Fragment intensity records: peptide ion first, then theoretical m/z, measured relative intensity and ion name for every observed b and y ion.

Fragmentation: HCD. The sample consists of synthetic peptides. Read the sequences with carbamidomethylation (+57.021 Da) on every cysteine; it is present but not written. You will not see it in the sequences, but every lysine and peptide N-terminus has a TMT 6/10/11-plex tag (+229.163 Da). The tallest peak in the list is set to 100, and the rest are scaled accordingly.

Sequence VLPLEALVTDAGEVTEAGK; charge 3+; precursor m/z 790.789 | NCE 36
329.24 (11%) [b1]; 376.28 (30%) [y1]; 433.30 (79%) [y2]; 442.32 (36%) [b2]; 504.33 (71%) [y3]; 633.38 (37%) [y4]
652.46 (19%) [b4]; 734.42 (77%) [y5]; 781.50 (41%) [b5]; 833.49 (25%) [y6]; 852.54 (100%) [b6]; 962.54 (7%) [y7]
965.62 (48%) [b7]; 1019.56 (23%) [y8]; 1021.56 (3%) [y18^2]; 1064.69 (23%) [b8]; 1090.59 (6%) [y9]; 1165.74 (4%) [b9]
1205.62 (7%) [y10]; 1280.77 (7%) [b10]; 1306.67 (8%) [y11]; 1351.80 (4%) [b11]; 1408.82 (3%) [b12]

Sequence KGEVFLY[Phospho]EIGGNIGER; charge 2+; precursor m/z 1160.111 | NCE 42
175.12 (100%) [y1]; 304.16 (9%) [y2]; 361.18 (38%) [y3]; 474.27 (27%) [y4]; 587.43 (53%) [b1]; 588.31 (11%) [y5]
644.45 (22%) [b2]; 645.33 (20%) [y6]; 702.35 (36%) [y7]; 752.90 (21%) [b8^2]; 773.49 (76%) [b3]; 809.44 (3%) [b9^2]
815.44 (36%) [y8]; 872.56 (32%) [b4]; 944.48 (12%) [y9]; 1019.63 (29%) [b5]; 1132.71 (19%) [b6]; 1300.59 (3%) [y11]
1447.66 (4%) [y12]

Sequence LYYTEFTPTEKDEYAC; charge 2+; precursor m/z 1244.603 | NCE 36
179.05 (5%) [y1]; 250.09 (3%) [y2]; 343.25 (100%) [b1]; 506.32 (82%) [b2]; 669.38 (46%) [b3]; 671.31 (1%) [y9^2]
770.43 (27%) [b4]; 899.47 (46%) [b5]; 916.50 (8%) [b11^2]; 974.01 (31%) [b12^2]; 1014.48 (15%) [y6]; 1038.53 (23%) [b13^2]
1046.54 (26%) [b6]; 1120.06 (14%) [b14^2]; 1143.52 (5%) [y7]; 1147.59 (23%) [b7]; 1155.58 (9%) [b15^2]; 1341.62 (27%) [y9]
1345.69 (1%) [b9]; 1442.67 (9%) [y10]; 1474.73 (2%) [b10]; 1589.74 (2%) [y11]

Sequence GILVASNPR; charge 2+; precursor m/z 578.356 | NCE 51
175.12 (44%) [y1]; 272.17 (37%) [y2]; 287.19 (74%) [b1]; 386.21 (5%) [y3]; 400.28 (97%) [b2]; 473.25 (5%) [y4]
513.36 (100%) [b3]; 544.28 (5%) [y5]; 612.43 (42%) [b4]; 643.35 (4%) [y6]; 683.47 (12%) [b5]; 756.44 (3%) [y7]
770.50 (2%) [b6]

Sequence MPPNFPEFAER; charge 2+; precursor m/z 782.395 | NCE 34
175.12 (19%) [y1]; 304.16 (1%) [y2]; 361.21 (94%) [b1]; 375.20 (2%) [y3]; 458.26 (7%) [b2]; 505.24 (2%) [y8^2]
522.27 (12%) [y4]; 553.77 (9%) [y9^2]; 602.29 (78%) [y10^2]; 669.36 (6%) [b4]; 748.36 (18%) [y6]; 816.43 (12%) [b5]
895.43 (7%) [y7]; 1009.47 (4%) [y8]; 1042.52 (6%) [b7]; 1106.53 (17%) [y9]; 1189.59 (2%) [b8]; 1203.58 (100%) [y10]
1260.63 (2%) [b9]; 1389.67 (3%) [b10]

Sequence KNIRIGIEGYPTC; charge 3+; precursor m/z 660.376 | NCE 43
179.05 (100%) [y1]; 280.10 (57%) [y2]; 294.22 (7%) [b1^2]; 351.24 (5%) [b2^2]; 377.15 (28%) [y3]; 407.78 (5%) [b3^2]
485.83 (10%) [b4^2]; 570.88 (10%) [b6^2]; 587.43 (7%) [b1]; 627.43 (6%) [b7^2]; 691.95 (37%) [b8^2]; 701.47 (4%) [b2]
720.46 (48%) [b9^2]; 801.99 (7%) [b10^2]; 814.56 (2%) [b3]; 1382.89 (1%) [b8]; 1439.91 (1%) [b9]

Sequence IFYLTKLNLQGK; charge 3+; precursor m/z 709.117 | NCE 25
343.25 (47%) [b1]; 376.28 (5%) [y1]; 433.30 (29%) [y2]; 490.32 (14%) [b2]; 561.36 (33%) [y3]; 612.89 (31%) [b6^2]
629.92 (9%) [y7^2]; 653.39 (10%) [b3]; 669.43 (49%) [b7^2]; 674.44 (25%) [y4]; 680.44 (21%) [y8^2]; 726.45 (47%) [b8^2]
736.98 (20%) [y9^2]; 766.47 (6%) [b4]; 783.00 (51%) [b9^2]; 788.48 (26%) [y5]; 847.03 (40%) [b10^2]; 875.54 (9%) [b11^2]
892.05 (100%) [y11^2]; 901.57 (16%) [y6]

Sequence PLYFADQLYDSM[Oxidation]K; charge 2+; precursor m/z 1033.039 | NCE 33
376.28 (50%) [y1]; 440.31 (100%) [b2]; 523.31 (6%) [y2]; 603.37 (100%) [b3]; 610.34 (56%) [y3]; 725.37 (12%) [y4]
750.44 (50%) [b4]; 821.48 (31%) [b5]; 888.43 (12%) [y5]; 936.50 (94%) [b6]; 1064.56 (31%) [b7]; 1129.58 (12%) [y7]
1177.65 (25%) [b8]; 1315.64 (6%) [y9]; 1340.71 (6%) [b9]; 1455.74 (31%) [b10]; 1462.71 (6%) [y10]

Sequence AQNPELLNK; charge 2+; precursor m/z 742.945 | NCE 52
301.21 (100%) [b1]; 376.28 (18%) [y1]; 429.27 (52%) [b2]; 490.32 (14%) [y2]; 543.31 (29%) [b3]; 603.40 (5%) [y3]
640.36 (4%) [b4]; 716.49 (2%) [y4]; 769.40 (9%) [b5]

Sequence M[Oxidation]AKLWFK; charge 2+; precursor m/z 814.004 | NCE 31
376.28 (100%) [y1]; 377.21 (28%) [b1]; 523.34 (78%) [y2]; 552.84 (17%) [b5^2]; 590.39 (16%) [y5^2]; 625.90 (60%) [y6^2]
709.42 (74%) [y3]; 822.51 (51%) [y4]; 918.58 (43%) [b4]; 1104.66 (39%) [b5]; 1179.77 (28%) [y5]; 1250.80 (41%) [y6]
1251.73 (43%) [b6]

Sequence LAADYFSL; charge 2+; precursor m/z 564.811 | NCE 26
132.10 (12%) [y1]; 219.13 (60%) [y2]; 366.20 (2%) [y3]; 485.33 (2%) [b3]; 600.36 (40%) [b4]; 763.42 (100%) [b5]
910.49 (72%) [b6]; 997.52 (9%) [b7]